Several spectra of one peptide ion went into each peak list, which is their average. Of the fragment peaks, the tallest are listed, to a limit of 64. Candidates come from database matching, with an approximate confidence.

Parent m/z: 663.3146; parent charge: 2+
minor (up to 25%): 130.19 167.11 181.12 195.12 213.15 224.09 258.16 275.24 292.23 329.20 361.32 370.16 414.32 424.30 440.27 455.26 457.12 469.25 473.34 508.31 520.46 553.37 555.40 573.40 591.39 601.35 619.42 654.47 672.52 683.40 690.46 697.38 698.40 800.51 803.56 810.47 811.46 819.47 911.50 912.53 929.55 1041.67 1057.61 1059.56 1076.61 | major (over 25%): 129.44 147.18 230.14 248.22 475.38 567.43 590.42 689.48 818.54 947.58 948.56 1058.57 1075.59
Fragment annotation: 147.18 = y_1 +K | 248.22 = y_2 +T | 361.32 = y_3 +L | 475.38 = y_4 +N | 590.42 = y_5 +D | 689.48 = y_6 +V | 818.54 = y_7 +E | 947.58 = y_8 +E | 1075.59 = y_9 +Q | 508.31 = b_4 | 130.19 = y_1-NH3 | 230.14 = y_2-H2O | 573.40 = y_5-NH3 | 672.52 = y_6-NH3 | 800.51 = y_7-H2O | 929.55 = y_8-H2O | 1057.61 = y_9-H2O | 1058.57 = y_9-NH3 | 619.42 = b_5-H2O | 654.47 = p-H2O++ | 591.39 = y_5 isotope | 690.46 = y_6 isotope | 819.47 = y_7 isotope | 948.56 = y_8 isotope | 1059.56 = y_9-NH3 isotope | 1076.61 = y_9 isotope
Ranked matches:
- SYQEEVDNLTK (prob. 99%)
Chemical formula: C56H88N14O23
Calculated mass: 1324.6147 Da
Explained intensity: 70%

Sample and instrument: The sample material stems from Zea mays. Method used for fragmentation: HCD. MS2 resolution: low (0.5 m/z tolerance).